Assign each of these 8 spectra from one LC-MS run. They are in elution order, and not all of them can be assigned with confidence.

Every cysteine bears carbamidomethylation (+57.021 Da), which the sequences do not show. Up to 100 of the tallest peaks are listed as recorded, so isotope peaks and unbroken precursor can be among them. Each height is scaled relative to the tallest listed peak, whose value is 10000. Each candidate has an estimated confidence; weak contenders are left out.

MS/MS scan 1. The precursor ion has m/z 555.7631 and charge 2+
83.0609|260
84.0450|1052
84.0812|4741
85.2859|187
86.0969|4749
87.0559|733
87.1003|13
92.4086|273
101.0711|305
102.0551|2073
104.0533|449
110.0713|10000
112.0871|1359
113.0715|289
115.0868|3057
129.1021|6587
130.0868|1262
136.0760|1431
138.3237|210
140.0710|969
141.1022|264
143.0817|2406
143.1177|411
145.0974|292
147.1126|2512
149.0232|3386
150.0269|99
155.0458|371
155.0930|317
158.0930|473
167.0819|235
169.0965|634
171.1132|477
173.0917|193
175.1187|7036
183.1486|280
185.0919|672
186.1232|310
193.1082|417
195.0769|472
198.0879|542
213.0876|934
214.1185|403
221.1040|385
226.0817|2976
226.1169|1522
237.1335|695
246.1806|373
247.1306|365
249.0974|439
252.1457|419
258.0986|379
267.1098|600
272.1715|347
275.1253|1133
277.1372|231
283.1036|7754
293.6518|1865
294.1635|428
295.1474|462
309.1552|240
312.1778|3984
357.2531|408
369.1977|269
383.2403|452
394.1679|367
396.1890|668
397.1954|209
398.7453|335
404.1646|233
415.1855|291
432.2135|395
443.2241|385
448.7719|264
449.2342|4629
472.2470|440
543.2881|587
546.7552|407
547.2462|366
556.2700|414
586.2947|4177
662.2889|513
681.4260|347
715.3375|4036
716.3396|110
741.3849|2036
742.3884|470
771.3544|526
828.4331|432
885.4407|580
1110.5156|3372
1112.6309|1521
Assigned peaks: imm(H) (110.0713) | b4 (283.1036) | y1 (175.1187) | imm(L/I) (86.0969) | y3 (449.2342) | y4 (586.2947) | y5 (715.3375) | y2 (312.1778) | parent (1110.5156) | b3 (226.0817) | imm(E) (102.0551) | imm(R-NH3) (112.0871) | int HH (275.1253) | imm(E-H2O) (84.0450) | b5 (396.1890) | int EH (267.1098) | y7 (885.4407) | a3 (198.0879) | b7 (662.2889) | int GL (171.1132) | y1-NH3 (158.0930) | y2-NH3 (295.1474) | int EH-H2O (249.0974) | int GL-CO (143.1177) | parent-H2O 2+ (546.7552) | y3-NH3 (432.2135) | y7 2+ (443.2241) | b2 (155.0458) | parent-NH3 2+ (547.2462) | int HH-CO (247.1306) | int EHH (404.1646) | b5 isotope (397.1954) | y5 isotope (716.3396) | imm(L/I) isotope (87.1003)
Peptide: GN(-nh3)AGLEHHHR
ID confidence: likely, 70%
Close rivals: none of these, long shot, 30%

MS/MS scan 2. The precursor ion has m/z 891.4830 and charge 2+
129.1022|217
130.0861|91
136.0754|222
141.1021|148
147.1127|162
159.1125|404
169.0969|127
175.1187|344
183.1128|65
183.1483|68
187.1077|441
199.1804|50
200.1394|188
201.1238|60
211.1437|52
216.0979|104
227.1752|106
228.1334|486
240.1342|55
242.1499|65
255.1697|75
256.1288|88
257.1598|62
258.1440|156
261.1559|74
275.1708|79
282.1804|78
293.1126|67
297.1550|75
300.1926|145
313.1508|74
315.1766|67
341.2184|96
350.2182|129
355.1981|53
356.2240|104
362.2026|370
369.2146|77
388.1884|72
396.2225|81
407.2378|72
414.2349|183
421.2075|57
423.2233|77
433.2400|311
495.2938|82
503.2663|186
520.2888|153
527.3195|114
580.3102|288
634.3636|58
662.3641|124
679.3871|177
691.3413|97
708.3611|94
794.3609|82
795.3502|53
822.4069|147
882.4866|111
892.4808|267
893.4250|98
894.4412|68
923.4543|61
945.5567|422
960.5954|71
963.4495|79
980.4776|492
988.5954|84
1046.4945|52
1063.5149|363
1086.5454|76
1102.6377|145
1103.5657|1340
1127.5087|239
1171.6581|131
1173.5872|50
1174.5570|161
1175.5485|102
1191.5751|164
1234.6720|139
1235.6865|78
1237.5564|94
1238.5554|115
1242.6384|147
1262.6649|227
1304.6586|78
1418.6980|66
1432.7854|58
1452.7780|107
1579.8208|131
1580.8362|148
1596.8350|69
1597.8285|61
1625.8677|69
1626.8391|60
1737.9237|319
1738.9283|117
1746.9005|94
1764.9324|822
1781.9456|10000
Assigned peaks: parent (1781.9456) | y9 (1103.5657) | a3 (228.1334) | y1 (175.1187) | b12 (1262.6649) | b7 (679.3871) | y4 (520.2888) | a2 (141.1021) | y10-NH3 (1242.6384) | b11 (1102.6377) | a12 (1234.6720) | b2 (169.0969) | b7-NH3 (662.3641) | y12-NH3 (1452.7780) | y7 (893.4250) | b3 (256.1288) | b10 (988.5954) | y6 (794.3609) | y9-NH3 (1086.5454) | b4 (313.1508) | a10 (960.5954) | y14-NH3 (1596.8350) | y14-NH3 isotope (1597.8285)
Peptide: PASGPLRPIVNCPTFR
ID confidence: very likely, 85%
Close rivals: none of these, long shot, 15%

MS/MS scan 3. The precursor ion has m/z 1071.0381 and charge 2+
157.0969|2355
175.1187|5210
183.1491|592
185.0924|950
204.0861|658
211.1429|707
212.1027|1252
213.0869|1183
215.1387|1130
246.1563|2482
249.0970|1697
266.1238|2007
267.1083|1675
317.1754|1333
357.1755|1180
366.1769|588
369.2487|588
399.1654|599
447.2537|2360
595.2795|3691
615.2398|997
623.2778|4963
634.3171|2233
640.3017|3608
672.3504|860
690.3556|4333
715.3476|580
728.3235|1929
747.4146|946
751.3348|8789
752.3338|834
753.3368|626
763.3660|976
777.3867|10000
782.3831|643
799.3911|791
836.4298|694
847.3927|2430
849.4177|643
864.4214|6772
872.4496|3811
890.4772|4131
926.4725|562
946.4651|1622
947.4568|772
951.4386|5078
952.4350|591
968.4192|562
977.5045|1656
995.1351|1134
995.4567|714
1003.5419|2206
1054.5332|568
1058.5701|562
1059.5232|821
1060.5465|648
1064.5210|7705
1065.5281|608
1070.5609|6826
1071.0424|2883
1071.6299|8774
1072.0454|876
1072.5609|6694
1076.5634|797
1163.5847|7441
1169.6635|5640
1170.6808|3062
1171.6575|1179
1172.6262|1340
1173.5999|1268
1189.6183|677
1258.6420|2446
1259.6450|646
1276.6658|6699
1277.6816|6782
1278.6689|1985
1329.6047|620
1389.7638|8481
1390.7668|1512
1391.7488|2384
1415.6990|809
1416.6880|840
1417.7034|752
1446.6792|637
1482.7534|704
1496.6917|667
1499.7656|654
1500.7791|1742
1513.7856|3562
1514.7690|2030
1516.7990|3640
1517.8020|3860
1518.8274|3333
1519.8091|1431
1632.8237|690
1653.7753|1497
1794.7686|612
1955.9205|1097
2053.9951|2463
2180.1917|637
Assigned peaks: b6 (751.3348) | y13 (1389.7638) | y10 (1064.5210) | y11 (1163.5847) | b7 (864.4214) | y1 (175.1187) | y9 (951.4386) | b5 (623.2778) | y14 (1517.8020) | a5 (595.2795) | y2 (246.1563) | b7-NH3 (847.3927) | y6 (634.3171) | int HQ (266.1238) | y14-NH3 (1500.7791) | int EH-H2O (249.0970) | int EH (267.1083) | b8 (977.5045) | y13 isotope (1390.7668) | b10-NH3 (1172.6262) | b3 (357.1755) | b10-H2O (1171.6575) | y7 (763.3660) | b6 isotope (752.3338) | b9 (1076.5634) | a7 (836.4298) | b6 2nd isotope (753.3368) | y10 isotope (1065.5281) | y9 isotope (952.4350) | b9-H2O (1058.5701)
Peptide: IDQEHQILVLSTEATSEAR selected as M+1
ID confidence: very likely, 90%
Close rivals: none found

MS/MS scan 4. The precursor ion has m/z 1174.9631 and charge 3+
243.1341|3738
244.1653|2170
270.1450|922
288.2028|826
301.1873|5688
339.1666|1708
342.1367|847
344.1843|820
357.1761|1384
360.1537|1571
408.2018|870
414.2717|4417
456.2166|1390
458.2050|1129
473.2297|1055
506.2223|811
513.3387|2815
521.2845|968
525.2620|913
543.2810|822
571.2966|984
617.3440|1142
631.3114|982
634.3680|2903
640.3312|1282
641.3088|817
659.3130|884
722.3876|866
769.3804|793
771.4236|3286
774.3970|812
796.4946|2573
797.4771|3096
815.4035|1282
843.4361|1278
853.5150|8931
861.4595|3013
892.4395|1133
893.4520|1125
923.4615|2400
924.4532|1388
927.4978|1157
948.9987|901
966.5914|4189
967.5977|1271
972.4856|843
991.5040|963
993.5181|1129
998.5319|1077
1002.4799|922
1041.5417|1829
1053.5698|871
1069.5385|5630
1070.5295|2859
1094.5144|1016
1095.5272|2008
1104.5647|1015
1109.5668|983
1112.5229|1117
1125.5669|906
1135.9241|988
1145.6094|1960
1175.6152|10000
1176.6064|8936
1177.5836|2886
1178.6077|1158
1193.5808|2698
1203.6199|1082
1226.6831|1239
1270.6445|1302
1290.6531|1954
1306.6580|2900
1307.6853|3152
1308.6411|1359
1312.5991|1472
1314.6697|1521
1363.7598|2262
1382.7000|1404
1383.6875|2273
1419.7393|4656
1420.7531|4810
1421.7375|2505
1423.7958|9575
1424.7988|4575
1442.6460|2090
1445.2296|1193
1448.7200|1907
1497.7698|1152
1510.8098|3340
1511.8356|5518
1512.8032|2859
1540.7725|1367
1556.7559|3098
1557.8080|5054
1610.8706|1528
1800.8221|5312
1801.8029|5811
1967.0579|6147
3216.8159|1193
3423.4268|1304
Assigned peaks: y14 (1423.7958) | y9 (853.5150) | y3 (301.1873) | b14 isotope (1420.7531) | b14 (1419.7393) | y14 isotope (1424.7988) | y4 (414.2717) | y10 (966.5914) | b2 (243.1341) | y15 (1510.8098) | b13 (1306.6580) | y5 (513.3387) | b12 (1193.5808) | y8 (796.4946) | b9 (923.4615) | y2 (244.1653) | b11 isotope (1095.5272) | b21-NH3 2+ (1041.5417) | int TGSN (360.1537) | int PTAS (357.1761) | y10 isotope (967.5977) | int PTCV (458.2050) | b11 (1094.5144) | int PTA (270.1450) | int HGNV (408.2018) | b8-NH3 (769.3804)
Peptide: ELATGSNIHGNVLIHPTASVSPTCVLGPSVVIGPK selected as M+1
ID confidence: very likely, 90%
Close rivals: none found

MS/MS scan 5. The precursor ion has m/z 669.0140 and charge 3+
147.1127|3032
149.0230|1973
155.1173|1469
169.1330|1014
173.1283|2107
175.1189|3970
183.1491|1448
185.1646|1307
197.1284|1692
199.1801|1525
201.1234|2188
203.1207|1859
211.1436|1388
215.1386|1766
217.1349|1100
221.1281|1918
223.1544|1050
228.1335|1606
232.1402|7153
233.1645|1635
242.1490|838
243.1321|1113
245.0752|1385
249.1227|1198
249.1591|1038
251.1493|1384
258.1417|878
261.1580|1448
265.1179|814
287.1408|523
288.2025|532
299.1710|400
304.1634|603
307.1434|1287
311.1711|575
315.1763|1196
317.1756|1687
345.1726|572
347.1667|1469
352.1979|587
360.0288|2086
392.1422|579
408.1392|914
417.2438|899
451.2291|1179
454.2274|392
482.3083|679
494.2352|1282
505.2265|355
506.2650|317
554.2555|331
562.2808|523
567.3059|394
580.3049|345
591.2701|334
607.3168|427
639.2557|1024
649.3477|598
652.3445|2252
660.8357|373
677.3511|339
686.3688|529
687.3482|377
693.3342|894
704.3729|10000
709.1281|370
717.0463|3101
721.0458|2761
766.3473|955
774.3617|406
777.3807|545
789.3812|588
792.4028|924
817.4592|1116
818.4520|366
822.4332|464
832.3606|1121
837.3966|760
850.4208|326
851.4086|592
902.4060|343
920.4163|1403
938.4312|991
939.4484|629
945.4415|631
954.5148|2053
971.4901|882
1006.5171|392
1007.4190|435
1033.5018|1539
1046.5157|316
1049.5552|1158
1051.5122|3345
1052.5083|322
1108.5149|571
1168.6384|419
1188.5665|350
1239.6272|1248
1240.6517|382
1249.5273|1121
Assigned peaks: y6 (704.3729) | y2 (232.1402) | y1 (175.1189) | b9 (1051.5122) | y8 (954.5148) | b9-H2O (1033.5018) | y3 (347.1667) | b8-H2O (920.4163) | y4 (494.2352) | y7 (817.4592) | b8 (938.4312) | b6 (766.3473) | int DEY (408.1392) | y5 2+ (304.1634) | int TLH (352.1979) | y5 (607.3168) | y10 (1168.6384) | y6-NH3 (687.3482) | b10 (1188.5665) | b9 isotope (1052.5083)
Peptide: KMDEYVATLHLPLFN(deam)GR
ID confidence: near certain, 99%
Close rivals: none found

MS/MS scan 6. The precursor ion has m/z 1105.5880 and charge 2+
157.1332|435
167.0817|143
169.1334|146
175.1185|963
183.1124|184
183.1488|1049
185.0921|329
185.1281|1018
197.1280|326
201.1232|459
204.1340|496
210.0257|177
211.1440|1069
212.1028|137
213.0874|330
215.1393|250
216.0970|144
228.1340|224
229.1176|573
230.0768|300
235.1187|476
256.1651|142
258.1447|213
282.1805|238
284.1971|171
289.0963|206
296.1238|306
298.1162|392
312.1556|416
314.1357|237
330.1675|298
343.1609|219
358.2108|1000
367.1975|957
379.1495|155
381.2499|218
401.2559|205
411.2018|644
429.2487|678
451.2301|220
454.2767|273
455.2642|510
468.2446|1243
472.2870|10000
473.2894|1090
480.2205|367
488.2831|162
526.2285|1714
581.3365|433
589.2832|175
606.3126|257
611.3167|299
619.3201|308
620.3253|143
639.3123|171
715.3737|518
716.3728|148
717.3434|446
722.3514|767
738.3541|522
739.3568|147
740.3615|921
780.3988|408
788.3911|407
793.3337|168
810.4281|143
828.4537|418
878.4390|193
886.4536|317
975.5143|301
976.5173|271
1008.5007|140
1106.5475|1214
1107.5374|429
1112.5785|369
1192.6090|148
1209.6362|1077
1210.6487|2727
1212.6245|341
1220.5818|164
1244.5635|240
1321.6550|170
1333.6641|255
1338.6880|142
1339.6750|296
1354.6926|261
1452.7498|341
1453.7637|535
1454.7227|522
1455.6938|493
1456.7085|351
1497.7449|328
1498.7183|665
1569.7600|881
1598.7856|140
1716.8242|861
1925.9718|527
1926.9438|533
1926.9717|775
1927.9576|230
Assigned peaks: y4 (472.2870) | y4 isotope (473.2894) | y11 (1209.6362) | b2 (185.1281) | y3-NH3 (358.2108) | y1 (175.1185) | y14 (1569.7600) | y15 (1716.8242) | int PIFA (429.2487) | y13 (1498.7183) | y17 (1926.9438) | y7 (715.3737) | y4-NH3 (455.2642) | a2 (157.1332) | y8 (828.4537) | y10 (1112.5785) | y9 (975.5143) | y4-H2O (454.2767) | y9 isotope (976.5173) | y17 isotope (1927.9576) | b4 (381.2499) | int PIFAC (589.2832) | b3 (284.1971) | y12-NH3 (1321.6550) | y11-NH3 (1192.6090) | y7 isotope (716.3728) | y12 (1338.6880)
Peptide: IAVPIFACQ(deam)PHFLGADPSIR
ID confidence: very likely, 90%
Close rivals: none found

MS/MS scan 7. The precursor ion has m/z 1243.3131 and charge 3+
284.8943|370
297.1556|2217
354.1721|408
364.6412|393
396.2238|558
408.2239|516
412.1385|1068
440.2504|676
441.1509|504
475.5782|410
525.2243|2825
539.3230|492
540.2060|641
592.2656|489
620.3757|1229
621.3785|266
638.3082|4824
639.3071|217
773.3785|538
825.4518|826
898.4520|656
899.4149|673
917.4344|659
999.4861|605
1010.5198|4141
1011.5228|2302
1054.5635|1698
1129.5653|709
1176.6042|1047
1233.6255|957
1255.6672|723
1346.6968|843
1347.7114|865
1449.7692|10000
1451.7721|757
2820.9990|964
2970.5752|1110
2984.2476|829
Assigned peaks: y13 (1449.7692) | b5 (638.3082) | b4 (525.2243) | int PAQ (297.1556) | y9 (1054.5635) | y5 (620.3757) | b3 (412.1385) | b10 (1176.6042) | b11 (1233.6255) | b12 isotope (1347.7114) | b12 (1346.6968) | int IPTQ (440.2504) | y7 (898.4520) | int YDNF (540.2060) | int PAQV (396.2238) | y5 isotope (621.3785) | b5 isotope (639.3071)
Peptide: CNHIIPTQLVGIDLTTGEAMIPAQVGVYDNFIVK selected as M+1
ID confidence: very likely, 90%
Close rivals: none found

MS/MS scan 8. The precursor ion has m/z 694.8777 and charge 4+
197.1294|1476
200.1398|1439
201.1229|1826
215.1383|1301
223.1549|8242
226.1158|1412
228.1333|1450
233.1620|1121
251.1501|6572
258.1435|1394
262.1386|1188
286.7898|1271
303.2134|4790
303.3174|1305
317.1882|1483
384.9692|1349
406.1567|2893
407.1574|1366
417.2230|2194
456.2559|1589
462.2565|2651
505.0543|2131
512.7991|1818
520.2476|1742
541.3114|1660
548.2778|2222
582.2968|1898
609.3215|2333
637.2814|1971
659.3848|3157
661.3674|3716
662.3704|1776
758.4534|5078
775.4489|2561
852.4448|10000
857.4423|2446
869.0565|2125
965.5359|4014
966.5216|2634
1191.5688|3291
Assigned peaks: a2 (223.1549) | b2 (251.1501) | int PELHAI (661.3674) | y4 (462.2565) | b16 2+ (857.4423) | y5 (609.3215) | int PELHA (548.2778) | b9 2+ (512.7991) | int PELHAI isotope (662.3704) | b10 2+ (541.3114) | b8 2+ (456.2559) | y2 (262.1386)
Peptide: HIPELHAIIGPDFTN(deam)GLLNIFTVDK selected as M+1
ID confidence: toss-up, 45%
Close rivals: HIPELHAIIGPDFTNGLLNIFTVDK selected as M+2, toss-up, 40%; none of these, long shot, 15%
The extra dalton could be deamidation or an isotope peak.

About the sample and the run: Species: Schistosoma mansoni. Experimental condition: material: male head; time: adult, 45 days after mouse infection; sex: male. The digesting enzyme was trypsin.